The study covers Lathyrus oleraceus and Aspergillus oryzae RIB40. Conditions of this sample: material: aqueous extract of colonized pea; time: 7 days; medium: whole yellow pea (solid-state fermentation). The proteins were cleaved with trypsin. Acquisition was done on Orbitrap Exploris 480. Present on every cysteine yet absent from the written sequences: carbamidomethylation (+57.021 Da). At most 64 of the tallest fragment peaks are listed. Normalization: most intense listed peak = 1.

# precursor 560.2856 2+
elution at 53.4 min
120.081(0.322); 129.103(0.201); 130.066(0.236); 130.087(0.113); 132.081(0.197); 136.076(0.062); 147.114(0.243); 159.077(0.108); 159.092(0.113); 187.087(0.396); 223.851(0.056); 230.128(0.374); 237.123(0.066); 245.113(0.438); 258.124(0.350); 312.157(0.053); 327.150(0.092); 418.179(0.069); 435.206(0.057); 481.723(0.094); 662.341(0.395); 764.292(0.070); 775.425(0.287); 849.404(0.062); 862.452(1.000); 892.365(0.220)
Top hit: AWSLGEDTLK
Confidence: highly likely, 90%
Not ruled out: none in contention
PTMs: none | Formula: C50H78N12O17 | Mass error: -3.7 ppm | Source protein: chitinase (AO090020000207, Q2U4T9) | Location: 407-416 | Organism: Aspergillus oryzae | Cleavage: one end was not made by the enzyme
Ions assigned: y1-H2O+ at 129.103; y1-NH3+ at 130.087; y1+ at 147.114; W immonium at 159.092; a2+ at 230.128; b2+ at 258.124; b3-H2O+ at 327.150; y6+ at 662.341; y7+ at 775.425; y8+ at 862.452